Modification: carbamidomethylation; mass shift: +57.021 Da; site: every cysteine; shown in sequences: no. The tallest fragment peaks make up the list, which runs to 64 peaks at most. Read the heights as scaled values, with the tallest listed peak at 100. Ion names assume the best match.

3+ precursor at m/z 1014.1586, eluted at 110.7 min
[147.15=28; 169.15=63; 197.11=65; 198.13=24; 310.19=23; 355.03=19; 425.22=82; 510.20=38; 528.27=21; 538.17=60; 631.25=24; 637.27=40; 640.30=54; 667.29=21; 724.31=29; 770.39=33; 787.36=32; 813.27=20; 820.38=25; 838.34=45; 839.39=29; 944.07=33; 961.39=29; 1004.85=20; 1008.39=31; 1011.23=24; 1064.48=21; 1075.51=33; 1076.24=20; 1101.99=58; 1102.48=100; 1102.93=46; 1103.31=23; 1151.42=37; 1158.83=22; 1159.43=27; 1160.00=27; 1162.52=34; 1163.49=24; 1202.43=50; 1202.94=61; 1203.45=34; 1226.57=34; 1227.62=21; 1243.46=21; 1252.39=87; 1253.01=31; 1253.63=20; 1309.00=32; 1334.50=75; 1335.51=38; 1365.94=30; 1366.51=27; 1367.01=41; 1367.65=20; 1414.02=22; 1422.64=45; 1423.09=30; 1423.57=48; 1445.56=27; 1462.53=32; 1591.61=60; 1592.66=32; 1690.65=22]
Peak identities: [(1102.48, "y20++"), (1252.39, "y23++"), (425.22, "b4"), (1334.50, "y12"), (197.11, "b2"), (169.15, "a2"), (1202.94, "y22++"), (1591.61, "y14"), (538.17, "b5 or y9++"), (640.30, "y5"), (838.34, "b8"), (1422.64, "y26++"), (637.27, "b6"), (1335.51, "y12 iso1"), (1162.52, "y10"), (1075.51, "y9"), (1592.66, "y14 iso1"), (1309.00, "y24++"), (787.36, "y6"), (1462.53, "y13"), (1008.39, "prec-H2O+++"), (1365.94, "y25++"), (961.39, "y8"), (724.31, "b7"), (839.39, "b8 iso1"), (147.15, "y1"), (1445.56, "y13-NH3"), (1159.43, "y21++"), (820.38, "b8-H2O"), (1163.49, "y10 iso1"), (310.19, "b3"), (1690.65, "y15"), (1064.48, "b10"), (1243.46, "y23-NH3++ or y23-H2O++")]
Sequence: PVLDIVSNPEQSAVEQGDSNSSFNEHLK, 99%
Molecular formula: C129H202N36O49
Precursor error: +3.9 ppm
Bonds covered: 18 of 27
Observed mass: 3039.454 Da
Termini: one end was not made by the enzyme
Residues whose order the peaks leave open: P1-V2, P9-E10, Q11-A13, G17-D18, N24-L27

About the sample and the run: Taxon: Mus musculus. Digestion enzyme: trypsin. Fragment spectra were generated by HCD and measured on Orbitrap Fusion Lumos. Fragment masses are of low resolution, good to about 0.5 m/z.